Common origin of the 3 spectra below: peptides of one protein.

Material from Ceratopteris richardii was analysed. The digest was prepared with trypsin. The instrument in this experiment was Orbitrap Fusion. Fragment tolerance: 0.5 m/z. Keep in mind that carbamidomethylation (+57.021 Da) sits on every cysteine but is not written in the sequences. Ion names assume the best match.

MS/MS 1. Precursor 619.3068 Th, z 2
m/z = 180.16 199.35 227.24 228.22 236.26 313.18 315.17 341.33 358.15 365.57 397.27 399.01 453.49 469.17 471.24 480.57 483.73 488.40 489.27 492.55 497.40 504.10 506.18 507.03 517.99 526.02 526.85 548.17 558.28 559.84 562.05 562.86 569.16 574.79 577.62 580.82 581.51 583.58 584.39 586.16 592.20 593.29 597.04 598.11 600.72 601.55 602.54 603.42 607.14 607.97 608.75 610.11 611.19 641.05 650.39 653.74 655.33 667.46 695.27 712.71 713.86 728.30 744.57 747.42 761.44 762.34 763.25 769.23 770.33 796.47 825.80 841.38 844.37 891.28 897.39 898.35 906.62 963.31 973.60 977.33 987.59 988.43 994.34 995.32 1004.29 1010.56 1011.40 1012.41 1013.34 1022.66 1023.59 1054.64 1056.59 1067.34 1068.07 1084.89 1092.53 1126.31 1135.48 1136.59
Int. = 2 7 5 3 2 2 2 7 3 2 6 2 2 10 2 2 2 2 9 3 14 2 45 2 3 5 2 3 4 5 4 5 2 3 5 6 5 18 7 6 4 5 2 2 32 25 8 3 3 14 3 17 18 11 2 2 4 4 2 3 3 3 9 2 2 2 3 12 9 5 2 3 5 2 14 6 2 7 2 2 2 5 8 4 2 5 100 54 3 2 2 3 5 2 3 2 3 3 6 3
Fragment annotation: {"397.27": "y3 +YSK", "655.33": "y5 +EE", "769.23": "y6 +N", "897.39": "y7 +Q", "1011.40": "y8 +N", "506.18": "y8^2+", "227.24": "b2 +II", "341.33": "b3 +N", "469.17": "b4 +Q", "583.58": "b5 +N", "841.38": "b7 +EE", "497.40": "y8-18^2+", "695.27": "b6-17", "610.11": "prec-18^2+", "611.19": "prec-17^2+", "584.39": "b5 13C", "898.35": "y7 13C", "1012.41": "y8 13C"}
Rank 1: IINQNEEYSK - 99%

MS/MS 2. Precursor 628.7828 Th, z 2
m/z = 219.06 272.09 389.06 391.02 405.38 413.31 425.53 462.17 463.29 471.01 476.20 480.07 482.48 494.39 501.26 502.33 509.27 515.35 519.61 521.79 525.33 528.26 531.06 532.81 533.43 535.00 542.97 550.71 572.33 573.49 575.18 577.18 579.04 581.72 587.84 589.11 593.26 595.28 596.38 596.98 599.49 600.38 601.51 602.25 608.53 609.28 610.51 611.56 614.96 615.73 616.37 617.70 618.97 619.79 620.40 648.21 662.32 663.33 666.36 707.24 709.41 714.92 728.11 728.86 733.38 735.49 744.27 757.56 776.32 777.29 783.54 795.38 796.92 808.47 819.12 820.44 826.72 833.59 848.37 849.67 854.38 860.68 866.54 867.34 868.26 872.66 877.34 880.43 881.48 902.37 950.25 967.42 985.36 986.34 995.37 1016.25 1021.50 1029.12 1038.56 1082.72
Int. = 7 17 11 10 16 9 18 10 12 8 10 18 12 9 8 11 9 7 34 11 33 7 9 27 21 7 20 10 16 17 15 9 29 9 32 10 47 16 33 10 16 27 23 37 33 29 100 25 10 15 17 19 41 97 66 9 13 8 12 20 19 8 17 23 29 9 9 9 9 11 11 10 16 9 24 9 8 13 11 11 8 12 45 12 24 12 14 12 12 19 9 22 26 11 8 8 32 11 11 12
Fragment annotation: {"391.02": "y3 +ESR", "462.17": "y4 +A", "533.43": "y5 +A", "662.32": "y6 +E", "733.38": "y7 +A", "880.43": "y8 +M(+15.99)", "967.42": "y9 +S", "1038.56": "y10 +A", "519.61": "y10^2+", "593.26": "y11^2+ +F", "219.06": "b2 +AF", "595.28": "b6", "795.38": "b8 +EA", "866.54": "b9 +A", "995.37": "b10 +E", "515.35": "y5-18", "272.09": "b3-18", "577.18": "b6-18", "777.29": "b8-18", "848.37": "b9-18", "619.79": "prec-18^2+", "867.34": "b9 13C"}
Rank 1: AFASM(+15.99)AEAAESR - 99%

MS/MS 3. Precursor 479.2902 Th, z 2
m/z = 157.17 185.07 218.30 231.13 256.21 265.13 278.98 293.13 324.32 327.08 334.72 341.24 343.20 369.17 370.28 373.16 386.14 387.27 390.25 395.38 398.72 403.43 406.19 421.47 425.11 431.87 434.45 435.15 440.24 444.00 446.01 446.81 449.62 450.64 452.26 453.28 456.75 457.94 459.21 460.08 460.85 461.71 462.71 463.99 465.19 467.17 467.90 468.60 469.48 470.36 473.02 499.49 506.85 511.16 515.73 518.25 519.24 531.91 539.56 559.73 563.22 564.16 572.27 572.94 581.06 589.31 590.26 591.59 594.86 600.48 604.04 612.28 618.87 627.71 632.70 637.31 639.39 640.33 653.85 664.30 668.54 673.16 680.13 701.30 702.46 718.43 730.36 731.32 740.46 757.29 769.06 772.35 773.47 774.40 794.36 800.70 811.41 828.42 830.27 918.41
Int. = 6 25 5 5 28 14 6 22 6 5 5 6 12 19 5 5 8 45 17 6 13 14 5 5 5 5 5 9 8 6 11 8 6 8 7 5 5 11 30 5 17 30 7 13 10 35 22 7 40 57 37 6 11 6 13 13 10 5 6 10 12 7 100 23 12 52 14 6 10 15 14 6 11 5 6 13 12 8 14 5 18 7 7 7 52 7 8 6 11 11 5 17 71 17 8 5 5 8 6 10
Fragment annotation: {"218.30": "y2 +AK", "390.25": "y4 +AT", "518.25": "y5 +Q", "589.31": "y6 +A", "702.46": "y7 +L", "773.47": "y8 +A", "387.27": "y8^2+", "185.07": "b2 +AL", "256.21": "b3 +A", "369.17": "b4 +L", "440.24": "b5 +A", "639.39": "b7 +QA", "740.46": "b8 +T", "811.41": "b9 +A", "572.27": "y6-17", "157.17": "a2", "341.24": "a4", "470.36": "prec-18^2+", "370.28": "b4 13C", "590.26": "y6 13C", "774.40": "y8 13C"}
Rank 1: ALALAQATAK - 99%

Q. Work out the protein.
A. alpha-amylase (KP509_06G047800, A0A8T2USF4).

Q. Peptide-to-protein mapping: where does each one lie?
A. ALALAQATAK (162-171), AFASMAEAAESR (357-368), IINQNEEYSK (536-545).

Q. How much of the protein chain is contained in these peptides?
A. Coverage by residue: 32 of 1009 (3%).